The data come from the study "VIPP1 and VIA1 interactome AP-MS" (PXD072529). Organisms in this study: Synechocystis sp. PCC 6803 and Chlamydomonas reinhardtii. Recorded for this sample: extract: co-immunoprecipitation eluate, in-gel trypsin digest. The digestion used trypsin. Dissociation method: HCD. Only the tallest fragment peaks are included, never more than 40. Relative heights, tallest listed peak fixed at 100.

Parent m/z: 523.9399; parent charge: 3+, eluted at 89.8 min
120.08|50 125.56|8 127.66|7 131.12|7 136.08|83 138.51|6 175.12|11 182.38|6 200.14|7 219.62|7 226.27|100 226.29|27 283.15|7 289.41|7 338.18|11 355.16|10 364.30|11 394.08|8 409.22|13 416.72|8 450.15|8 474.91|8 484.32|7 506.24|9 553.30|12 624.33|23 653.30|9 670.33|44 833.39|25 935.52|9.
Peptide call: APEQVVLYFNAYR - 99%
PTMs: none
Formula: C74H108N18O20
Error: -0.5 ppm
Explained intensity: 54%
Bond coverage: 6 of 12
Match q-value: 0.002
From protein: Flagellar associated protein (CHLRE_02g081050v5, A0A2K3E0J7)
Measured neutral mass: 1568.798 Da
Stretches of unproven order: A1-V6, F9-N10
Fragment ions:
175.12  y1
338.18  y2
409.22  y3
670.33  y5
833.39  y6
624.33  b6
506.24  y4-17
653.30  y5-17
355.16  internal PEQ
553.30  internal PEQVV
120.08  imm. F
136.08  imm. Y